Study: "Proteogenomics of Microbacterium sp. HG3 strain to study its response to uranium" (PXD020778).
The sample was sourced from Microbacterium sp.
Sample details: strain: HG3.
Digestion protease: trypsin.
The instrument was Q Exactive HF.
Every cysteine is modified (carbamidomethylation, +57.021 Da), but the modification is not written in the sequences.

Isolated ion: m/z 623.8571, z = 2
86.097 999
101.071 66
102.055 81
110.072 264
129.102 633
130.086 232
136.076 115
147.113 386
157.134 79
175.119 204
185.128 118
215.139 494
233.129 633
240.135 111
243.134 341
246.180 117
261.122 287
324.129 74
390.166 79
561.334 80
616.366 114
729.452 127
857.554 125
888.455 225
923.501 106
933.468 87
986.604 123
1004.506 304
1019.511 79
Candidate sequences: {"PYEKIGAELVK": "confident"}
Explained intensity: 76%
Cleavages seen: 7 of 10
Precursor neutral mass: 1245.700 Da
Cleavage: one end was not made by the enzyme
Order not shown by the fragments: P1-Y2, G6-E8
Peaks accounted for: [(147.113, "y1"), (246.180, "y2"), (616.366, "y6"), (729.452, "y7"), (857.554, "y8"), (986.604, "y9"), (261.122, "b2"), (390.166, "b3"), (888.455, "b8"), (129.102, "y1-H2O"), (130.086, "y1-NH3"), (233.129, "a2"), (215.139, "EL-CO internal"), (243.134, "EL internal"), (86.097, "imm L/I"), (102.055, "imm E"), (136.076, "imm Y")]